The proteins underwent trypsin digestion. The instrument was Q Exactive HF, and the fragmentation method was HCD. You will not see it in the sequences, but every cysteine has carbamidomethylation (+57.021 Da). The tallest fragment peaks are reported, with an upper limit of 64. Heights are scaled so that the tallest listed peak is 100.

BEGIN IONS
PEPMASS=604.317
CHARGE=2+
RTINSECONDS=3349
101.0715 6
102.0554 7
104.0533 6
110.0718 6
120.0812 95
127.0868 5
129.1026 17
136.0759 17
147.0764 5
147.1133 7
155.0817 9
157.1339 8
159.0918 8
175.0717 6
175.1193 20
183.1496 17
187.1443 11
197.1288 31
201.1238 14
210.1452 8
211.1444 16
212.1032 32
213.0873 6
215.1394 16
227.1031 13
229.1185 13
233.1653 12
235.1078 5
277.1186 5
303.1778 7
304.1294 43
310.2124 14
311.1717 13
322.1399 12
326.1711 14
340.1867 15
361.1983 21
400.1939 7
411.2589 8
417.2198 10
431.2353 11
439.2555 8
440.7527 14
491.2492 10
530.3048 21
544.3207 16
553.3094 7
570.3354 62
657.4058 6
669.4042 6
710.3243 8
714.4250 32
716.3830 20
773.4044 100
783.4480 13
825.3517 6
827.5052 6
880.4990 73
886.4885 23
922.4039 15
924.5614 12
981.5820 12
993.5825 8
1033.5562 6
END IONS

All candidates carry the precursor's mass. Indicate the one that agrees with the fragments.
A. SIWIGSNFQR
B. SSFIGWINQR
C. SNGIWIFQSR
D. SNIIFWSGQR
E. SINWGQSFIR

B, sequence SSFIGWINQR. Tally of matched b and y ions: 3 for A, 10 for B, 1 for C, 2 for D and 2 for E.

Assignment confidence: confident
Fragment assignments: 175.1193: y1; 303.1778: y2; 417.2198: y3; 530.3048: y4; 716.3830: y5; 773.4044: y6; 886.4885: y7; 1033.5562: y8; 175.0717: b2; 322.1399: b3; 400.1939: y3-NH3; 304.1294: b3-H2O; 147.0764: a2; 101.0715: Imm-Q; 120.0812: Imm-F; 159.0918: Imm-W